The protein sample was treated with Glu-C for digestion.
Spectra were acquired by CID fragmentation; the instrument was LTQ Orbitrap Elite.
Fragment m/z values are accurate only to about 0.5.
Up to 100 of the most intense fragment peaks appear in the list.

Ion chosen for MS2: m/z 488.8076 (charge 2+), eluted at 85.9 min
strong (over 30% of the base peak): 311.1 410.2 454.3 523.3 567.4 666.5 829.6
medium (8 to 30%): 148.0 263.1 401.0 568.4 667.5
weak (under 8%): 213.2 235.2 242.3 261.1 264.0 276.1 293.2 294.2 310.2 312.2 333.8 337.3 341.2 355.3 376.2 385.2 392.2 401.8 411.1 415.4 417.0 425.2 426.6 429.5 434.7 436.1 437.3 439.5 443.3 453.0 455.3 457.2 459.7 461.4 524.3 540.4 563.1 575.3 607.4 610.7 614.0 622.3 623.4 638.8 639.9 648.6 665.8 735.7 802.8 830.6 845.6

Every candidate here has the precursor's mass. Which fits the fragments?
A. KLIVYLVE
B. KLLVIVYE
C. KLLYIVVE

Option: B; peptide: KLLVIVYE.

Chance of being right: 99%
Peak assignments:
| m/z | ion |
|---|---|
| 148.0 | y1 |
| 311.1 | y2 |
| 410.2 | y3 |
| 523.3 | y4 |
| 622.3 | y5 |
| 355.3 | b3 |
| 454.3 | b4 |
| 567.4 | b5 |
| 666.5 | b6 |
| 829.6 | b7 |
| 293.2 | y2-H2O |
| 411.1 | y3 isotope |
| 455.3 | b4 isotope |
| 524.3 | y4 isotope |
| 568.4 | b5 isotope |
| 623.4 | y5 isotope |
| 667.5 | b6 isotope |